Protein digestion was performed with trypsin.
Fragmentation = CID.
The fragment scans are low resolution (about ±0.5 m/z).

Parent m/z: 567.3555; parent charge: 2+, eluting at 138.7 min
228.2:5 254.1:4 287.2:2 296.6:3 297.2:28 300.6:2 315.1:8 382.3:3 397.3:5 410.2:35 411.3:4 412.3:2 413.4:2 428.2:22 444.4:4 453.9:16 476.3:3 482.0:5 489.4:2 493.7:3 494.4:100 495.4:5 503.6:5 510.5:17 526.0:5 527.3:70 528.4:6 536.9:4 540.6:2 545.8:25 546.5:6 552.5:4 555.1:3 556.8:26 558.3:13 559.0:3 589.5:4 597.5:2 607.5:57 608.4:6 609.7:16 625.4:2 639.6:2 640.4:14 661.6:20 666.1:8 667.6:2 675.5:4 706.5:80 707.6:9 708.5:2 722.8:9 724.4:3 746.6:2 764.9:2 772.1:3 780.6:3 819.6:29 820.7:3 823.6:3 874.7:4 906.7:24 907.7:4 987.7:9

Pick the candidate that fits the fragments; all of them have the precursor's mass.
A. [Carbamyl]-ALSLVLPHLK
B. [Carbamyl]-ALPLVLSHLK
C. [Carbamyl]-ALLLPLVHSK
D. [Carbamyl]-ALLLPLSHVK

(A)
Match counts for b and y ions: 16 for A, 10 for B, 7 for C and 8 for D.

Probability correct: 90%
Interpreted peaks: 228.2 b(2), 287.2 a(3), 297.2 b(3)-H2O, 315.1 b(3), 397.3 y(3), 410.2 b(4)-H2O or y(7)^2, 428.2 b(4), 453.9 y(8)^2, 476.3 y(4)-H2O, 494.4 y(4), 495.4 y(4) M+1, 510.5 y(9)^2, 527.3 b(5), 528.4 b(5) M+1, 558.3 prec-H2O^2, 589.5 y(5)-H2O, 607.5 y(5), 608.4 y(5) M+1, 640.4 b(6), 706.5 y(6), 707.6 y(6) M+1, 819.6 y(7), 820.7 y(7) M+1, 874.7 b(8), 906.7 y(8), 907.7 y(8) M+1, 987.7 b(9)